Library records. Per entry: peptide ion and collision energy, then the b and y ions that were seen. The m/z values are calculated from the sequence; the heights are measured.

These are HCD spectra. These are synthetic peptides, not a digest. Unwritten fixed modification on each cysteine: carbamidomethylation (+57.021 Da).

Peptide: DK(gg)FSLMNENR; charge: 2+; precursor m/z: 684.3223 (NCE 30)
175.119 <0.050> (y1)
289.162 <0.100> (y2)
358.172 <0.190> (b2)
418.204 <0.100> (y3)
505.241 <0.210> (b3)
532.247 <0.200> (y4)
592.273 <0.030> (b4)
626.809 <0.060> (y9²⁺)
663.288 <0.330> (y5)
705.357 <0.030> (b5)
776.372 <0.230> (y6)
836.397 <0.030> (b6)
863.404 <0.760> (y7)
1010.472 <1.000> (y8)

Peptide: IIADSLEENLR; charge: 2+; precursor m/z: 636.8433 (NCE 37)
175.119 <0.130> (y1)
227.175 <0.250> (b2)
288.203 <0.040> (y2)
298.213 <0.020> (b3)
402.246 <0.110> (y3)
531.289 <0.170> (y4)
660.331 <0.190> (y5)
773.415 <0.110> (y6)
860.447 <0.530> (y7)
975.474 <0.280> (y8)
1046.511 <1.000> (y9)
1159.595 <0.110> (y10)

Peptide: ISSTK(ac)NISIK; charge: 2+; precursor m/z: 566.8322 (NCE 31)
147.113 <0.240> (y1)
201.123 <0.370> (b2)
260.197 <0.070> (y2)
347.229 <0.270> (y3)
372.734 <0.050> (y6²⁺)
423.258 <0.150> (y7²⁺)
460.313 <0.070> (y4)
466.774 <0.330> (y8²⁺)
510.290 <0.100> (y9²⁺)
574.356 <0.260> (y5)
673.352 <0.090> (b6)
744.461 <0.310> (y6)
845.509 <0.310> (y7)
873.468 <0.020> (b8)
932.541 <0.810> (y8)
1019.573 <1.000> (y9)

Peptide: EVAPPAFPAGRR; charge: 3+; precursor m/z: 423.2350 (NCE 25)
175.119 <0.031> (y1)
229.118 <0.073> (b2)
278.669 <0.021> (y5²⁺)
300.155 <0.010> (b3)
352.204 <0.031> (y6²⁺)
387.722 <0.052> (y7²⁺)
436.248 <0.958> (y8²⁺)
484.775 <1.000> (y9²⁺)
520.293 <0.760> (y10²⁺)
556.331 <0.052> (y5)
569.828 <0.031> (y11²⁺)
871.490 <0.021> (y8)

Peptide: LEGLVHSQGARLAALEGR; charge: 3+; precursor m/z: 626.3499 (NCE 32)
175.119 <0.060> (y1)
232.140 <0.210> (y2)
243.134 <0.190> (b2)
300.155 <0.330> (b3)
413.239 <0.070> (b4)
474.267 <0.010> (y4)
507.296 <0.040> (y10²⁺)
512.308 <0.010> (b5)
545.304 <0.040> (y5)
571.325 <0.080> (y11²⁺)
614.841 <0.460> (y12²⁺)
616.341 <0.040> (y6)
649.367 <0.030> (b6)
666.873 <0.020> (b13²⁺)
683.371 <1.000> (y13²⁺)
702.391 <0.040> (b14²⁺)
729.425 <0.030> (y7)
732.905 <0.580> (y14²⁺)
789.447 <0.050> (y15²⁺)
817.958 <0.660> (y16²⁺)
823.455 <0.020> (b16²⁺)
882.479 <0.190> (y17²⁺)

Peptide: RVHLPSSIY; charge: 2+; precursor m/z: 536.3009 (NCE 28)
182.081 <0.415> (y1)
253.664 <0.031> (b4²⁺)
256.177 <0.031> (b2)
295.165 <0.169> (y2)
302.190 <0.062> (b5²⁺)
345.706 <0.231> (b6²⁺)
382.197 <0.031> (y3)
389.222 <1.000> (b7²⁺)
393.236 <0.200> (b3)
445.764 <0.215> (b8²⁺)
506.320 <0.738> (b4)
566.282 <0.277> (y5)
603.373 <0.015> (b5)
679.366 <0.046> (y6)
690.405 <0.077> (b6)
777.437 <0.477> (b7)
890.521 <0.215> (b8)

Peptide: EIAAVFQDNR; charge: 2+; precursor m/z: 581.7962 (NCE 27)
175.119 <0.020> (y1)
243.134 <0.200> (b2)
289.162 <0.120> (y2)
314.171 <0.140> (b3)
340.162 <0.040> (y5²⁺)
385.208 <0.150> (b4)
389.696 <0.050> (y6²⁺)
404.189 <0.080> (y3)
425.214 <0.020> (y7²⁺)
460.733 <0.030> (y8²⁺)
484.277 <0.050> (b5)
532.247 <0.220> (y4)
679.316 <1.000> (y5)
778.384 <0.480> (y6)
849.421 <0.300> (y7)
920.458 <0.580> (y8)

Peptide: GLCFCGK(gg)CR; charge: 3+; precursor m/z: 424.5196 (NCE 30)
171.113 <0.150> (b2)
175.119 <0.160> (y1)
289.147 <0.050> (y3²⁺)
317.658 <0.020> (y4²⁺)
331.143 <0.080> (b3)
335.150 <0.310> (y2)
397.673 <0.200> (y5²⁺)
471.208 <0.110> (y6²⁺)
551.223 <0.170> (y7²⁺)
577.287 <0.270> (y3)
634.309 <0.770> (y4)
794.340 <1.000> (y5)
941.408 <0.120> (y6)